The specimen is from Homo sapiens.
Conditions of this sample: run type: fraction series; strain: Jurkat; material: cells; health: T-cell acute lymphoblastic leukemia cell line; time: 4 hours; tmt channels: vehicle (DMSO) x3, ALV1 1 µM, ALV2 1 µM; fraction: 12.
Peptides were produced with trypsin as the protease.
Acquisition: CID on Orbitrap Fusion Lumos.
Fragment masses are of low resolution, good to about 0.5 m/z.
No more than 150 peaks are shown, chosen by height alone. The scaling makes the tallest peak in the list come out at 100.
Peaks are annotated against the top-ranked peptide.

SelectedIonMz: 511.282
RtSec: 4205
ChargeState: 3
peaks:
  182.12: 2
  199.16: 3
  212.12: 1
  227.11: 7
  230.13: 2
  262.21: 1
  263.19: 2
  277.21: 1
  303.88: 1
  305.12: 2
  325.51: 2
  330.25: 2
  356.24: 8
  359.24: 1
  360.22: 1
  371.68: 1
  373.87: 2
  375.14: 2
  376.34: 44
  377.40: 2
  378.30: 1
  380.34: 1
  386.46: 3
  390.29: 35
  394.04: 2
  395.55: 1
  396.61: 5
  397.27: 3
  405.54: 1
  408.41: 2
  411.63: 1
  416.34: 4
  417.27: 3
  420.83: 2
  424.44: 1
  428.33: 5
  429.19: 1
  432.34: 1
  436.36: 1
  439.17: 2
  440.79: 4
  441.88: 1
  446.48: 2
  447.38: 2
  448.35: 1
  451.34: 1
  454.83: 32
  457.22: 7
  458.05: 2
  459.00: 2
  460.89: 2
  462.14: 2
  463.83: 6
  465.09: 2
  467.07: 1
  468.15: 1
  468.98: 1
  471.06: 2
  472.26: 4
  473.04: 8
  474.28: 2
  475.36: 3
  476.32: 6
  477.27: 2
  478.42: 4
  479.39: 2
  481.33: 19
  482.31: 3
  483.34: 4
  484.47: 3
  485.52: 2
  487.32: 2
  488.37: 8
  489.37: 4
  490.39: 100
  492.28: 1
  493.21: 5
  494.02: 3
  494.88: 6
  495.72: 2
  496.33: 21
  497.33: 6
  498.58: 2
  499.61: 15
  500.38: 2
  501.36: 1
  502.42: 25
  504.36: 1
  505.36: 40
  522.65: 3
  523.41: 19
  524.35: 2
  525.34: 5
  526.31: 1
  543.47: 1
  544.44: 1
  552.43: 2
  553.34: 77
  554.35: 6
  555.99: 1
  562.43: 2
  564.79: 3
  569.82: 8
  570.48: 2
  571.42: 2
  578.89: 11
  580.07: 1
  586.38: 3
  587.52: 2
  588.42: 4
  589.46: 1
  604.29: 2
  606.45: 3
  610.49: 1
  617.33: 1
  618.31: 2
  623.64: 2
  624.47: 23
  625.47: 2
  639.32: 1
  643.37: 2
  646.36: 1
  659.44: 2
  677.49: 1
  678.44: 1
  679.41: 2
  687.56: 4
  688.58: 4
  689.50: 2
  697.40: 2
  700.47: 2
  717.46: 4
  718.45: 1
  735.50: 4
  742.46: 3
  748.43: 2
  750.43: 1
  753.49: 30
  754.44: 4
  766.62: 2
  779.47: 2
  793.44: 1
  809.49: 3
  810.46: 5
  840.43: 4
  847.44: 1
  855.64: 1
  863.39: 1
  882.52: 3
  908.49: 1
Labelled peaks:
490.39 → y6^2+
553.34 → b2
376.34 → y1
390.29 → b4^2+
454.83 → b5^2+
753.49 → y4
624.47 → y3
496.33 → b6-H2O^2+
481.33 → y6-H2O^2+
523.41 → y2
578.89 → b7^2+
554.35 → b2 isotope
525.34 → a2
416.34 → b1
754.44 → y4 isotope
882.52 → y5
606.45 → y3-H2O
524.35 → y2 isotope
625.47 → y3 isotope
Best match: [TMT6plex]-WHPEETFK[TMT6plex]
Probability correct: 0.99
Could also be: none in contention
Modifications: a TMT 6/10/11-plex tag on the N-terminus and a TMT 6/10/11-plex tag on K8 | Monoisotopic mass: 1530.8237 Da | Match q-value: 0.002 | Protein: Nucleoporin Nup37 (NUP37, Q8NFH4) | Position in protein: 173-180 | Observed mass: 1530.824 Da | Peptide ends: one end was not made by the enzyme | Residues whose order the peaks leave open: none